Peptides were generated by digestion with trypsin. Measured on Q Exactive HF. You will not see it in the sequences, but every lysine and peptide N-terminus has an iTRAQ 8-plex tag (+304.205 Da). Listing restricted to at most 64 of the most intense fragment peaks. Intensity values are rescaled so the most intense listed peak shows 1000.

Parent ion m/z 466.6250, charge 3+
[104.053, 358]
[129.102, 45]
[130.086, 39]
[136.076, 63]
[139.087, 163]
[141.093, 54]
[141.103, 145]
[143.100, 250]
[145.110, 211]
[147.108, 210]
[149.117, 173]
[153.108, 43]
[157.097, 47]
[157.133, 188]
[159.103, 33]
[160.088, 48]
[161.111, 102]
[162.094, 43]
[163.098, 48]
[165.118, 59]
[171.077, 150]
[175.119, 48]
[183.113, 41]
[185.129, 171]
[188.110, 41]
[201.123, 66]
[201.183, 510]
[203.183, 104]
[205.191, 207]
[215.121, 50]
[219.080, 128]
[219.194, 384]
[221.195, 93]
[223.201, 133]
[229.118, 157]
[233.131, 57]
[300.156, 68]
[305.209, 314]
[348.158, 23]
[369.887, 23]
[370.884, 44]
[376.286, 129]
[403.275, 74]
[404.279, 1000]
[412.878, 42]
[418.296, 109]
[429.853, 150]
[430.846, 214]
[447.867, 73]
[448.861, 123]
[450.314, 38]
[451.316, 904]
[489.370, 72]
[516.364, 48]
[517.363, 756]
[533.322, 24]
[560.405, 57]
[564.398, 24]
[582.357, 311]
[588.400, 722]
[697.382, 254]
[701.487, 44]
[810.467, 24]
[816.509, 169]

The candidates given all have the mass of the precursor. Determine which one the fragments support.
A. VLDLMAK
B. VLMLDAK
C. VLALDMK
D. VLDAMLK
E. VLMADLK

C (VLALDMK).

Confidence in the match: 99%
Fragment assignments: b1 at 404.28, y1 at 451.32, b2 at 517.36, b3 at 588.40, immonium M at 104.05, tag ion at 305.21, y2 at 582.36, y3 at 697.38, internal LA-CO at 157.13, internal LA at 185.13, b5 at 816.51, internal LD at 229.12, a1 at 376.29, a2 at 489.37, internal ALD at 300.16, internal LD-CO at 201.12, a3 at 560.41, b4 at 701.49, y4 at 810.47